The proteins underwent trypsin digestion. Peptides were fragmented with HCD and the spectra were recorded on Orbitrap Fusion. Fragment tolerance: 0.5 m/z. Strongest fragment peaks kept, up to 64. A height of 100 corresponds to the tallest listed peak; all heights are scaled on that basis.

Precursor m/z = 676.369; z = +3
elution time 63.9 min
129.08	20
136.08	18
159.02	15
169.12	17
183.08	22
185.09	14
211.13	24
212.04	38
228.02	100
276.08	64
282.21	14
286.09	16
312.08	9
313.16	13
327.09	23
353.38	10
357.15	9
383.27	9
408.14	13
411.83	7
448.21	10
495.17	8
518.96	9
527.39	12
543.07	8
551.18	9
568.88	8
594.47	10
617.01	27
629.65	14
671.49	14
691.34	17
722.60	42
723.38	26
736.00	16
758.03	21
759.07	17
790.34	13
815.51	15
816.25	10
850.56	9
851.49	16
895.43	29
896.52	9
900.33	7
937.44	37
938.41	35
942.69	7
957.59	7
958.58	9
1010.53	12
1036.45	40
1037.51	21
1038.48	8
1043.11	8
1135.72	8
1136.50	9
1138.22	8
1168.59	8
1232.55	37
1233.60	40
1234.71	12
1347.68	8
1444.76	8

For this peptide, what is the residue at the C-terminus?
Arginine, i.e. R.

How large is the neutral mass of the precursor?
2026.085 Da; that is (m/z − 1.00728) times 3.

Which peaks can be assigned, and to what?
{"276.08": "y2", "691.34": "y6", "790.34": "y7", "937.44": "y8", "1036.45": "y9", "518.96": "y9(2+)", "1135.72": "y10", "1232.55": "y11", "617.01": "y11(2+)", "411.83": "y11(3+)", "722.60": "y13(2+)", "758.03": "y14(2+)", "815.51": "y15(2+)", "900.33": "y17(2+)", "957.59": "y18(2+)", "228.02": "b2", "327.09": "b3", "495.17": "b5-H2O", "1037.51": "y9 iso1"}

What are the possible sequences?
1. LNVADAPNPVVFVATKDTR 99%

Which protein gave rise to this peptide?
Metastasis-associated protein MTA2 (XELAEV_18024204mg, A0A974CZK8), residues 775 to 793; the same sequence is also encoded elsewhere (other genes: 3).

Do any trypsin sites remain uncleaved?
1, located after K16.

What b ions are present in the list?
b2 and b3.

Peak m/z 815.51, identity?
The peak at m/z 815.51 belongs to y15(2+), i.e. the last 15 residues (DAPNPVVFVATKDTR), charge 2+.